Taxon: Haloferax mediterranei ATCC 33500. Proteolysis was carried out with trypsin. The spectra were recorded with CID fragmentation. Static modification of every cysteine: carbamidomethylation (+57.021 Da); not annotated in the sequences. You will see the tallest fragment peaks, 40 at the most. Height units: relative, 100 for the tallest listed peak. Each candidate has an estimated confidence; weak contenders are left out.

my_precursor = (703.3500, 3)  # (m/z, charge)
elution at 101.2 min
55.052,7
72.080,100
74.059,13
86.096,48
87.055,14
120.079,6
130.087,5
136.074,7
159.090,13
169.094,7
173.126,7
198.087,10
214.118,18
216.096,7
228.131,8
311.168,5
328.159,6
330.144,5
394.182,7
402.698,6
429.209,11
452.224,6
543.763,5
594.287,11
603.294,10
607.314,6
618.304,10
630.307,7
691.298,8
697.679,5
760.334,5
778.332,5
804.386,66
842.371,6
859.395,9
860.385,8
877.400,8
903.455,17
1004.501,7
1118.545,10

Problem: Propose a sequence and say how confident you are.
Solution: VNNTFDSVLNTVWEDNLK
Posterior probability: 99%
Alternatives: none

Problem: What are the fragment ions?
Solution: 74.059 (y1²⁺), 618.304 (y5), 804.386 (y6), 402.698 (y6²⁺), 903.455 (y7), 452.224 (y7²⁺), 1004.501 (y8), 1118.545 (y9), 214.118 (b2), 328.159 (b3), 429.209 (b4), 691.298 (b6), 778.332 (b7), 877.400 (b8), 130.087 (y1-NH3), 394.182 (y6-NH3²⁺), 607.314 (y10-H2O²⁺), 760.334 (b7-H2O), 859.395 (b8-H2O), 860.385 (b8-NH3), 697.679 (precursor-NH3³⁺), 198.087 (int(NT-H2O)), 216.096 (int(NT)), 228.131 (int(LN)), 72.080 (immonium V), 86.096 (immonium L/I), 87.055 (immonium N), 120.079 (immonium F), 159.090 (immonium W)

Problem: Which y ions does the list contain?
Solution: y1, y5, y6, y7, y8 and y9.

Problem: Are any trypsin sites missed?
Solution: Missed sites: 0.